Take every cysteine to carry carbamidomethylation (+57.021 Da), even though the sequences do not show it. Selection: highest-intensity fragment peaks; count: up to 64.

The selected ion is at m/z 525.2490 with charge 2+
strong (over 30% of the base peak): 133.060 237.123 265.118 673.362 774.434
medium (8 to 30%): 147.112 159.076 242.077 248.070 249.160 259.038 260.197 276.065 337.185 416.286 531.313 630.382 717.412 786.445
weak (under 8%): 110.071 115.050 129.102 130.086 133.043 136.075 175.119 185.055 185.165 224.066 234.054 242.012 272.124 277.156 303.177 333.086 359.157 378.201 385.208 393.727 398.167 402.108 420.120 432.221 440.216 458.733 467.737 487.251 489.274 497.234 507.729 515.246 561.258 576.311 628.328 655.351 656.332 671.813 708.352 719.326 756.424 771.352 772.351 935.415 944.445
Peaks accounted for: 129.10 y1-H2O, 130.09 y1-NH3, 133.04 imm(C(cam)), 147.11 y1, 248.07 a2, 260.20 y2, 272.12 int VDG, 276.07 b2, 333.09 b3, 359.16 int GSVD, 385.21 int DGVI, 402.11 b4-H2O, 416.29 y4, 420.12 b4, 458.73 y9-H2O++, 467.74 y9++, 531.31 y5, 630.38 y6, 717.41 y7, 756.42 y8-H2O, 774.43 y8
Hits:
1. DCGSVDGVIK (almost certain, 99%)
Mods: only the fixed ones | Share of listed intensity explained: 41% | Protein match: NPC intracellular cholesterol transporter 2 (NPC2, P61916) | Residues: 26-35 | Neutral mass: 1048.483 Da | Stretches of unproven order: G7-V8

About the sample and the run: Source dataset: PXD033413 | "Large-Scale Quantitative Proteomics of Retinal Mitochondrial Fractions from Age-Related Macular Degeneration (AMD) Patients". Taxonomy: Homo sapiens. Recorded for this sample: material: retinal pigment epithelium, organelle-enriched fraction; clinical group: no AMD (Minnesota Grading System stage 1). Protein cleavage by trypsin. Spectra were acquired on Orbitrap Fusion Lumos.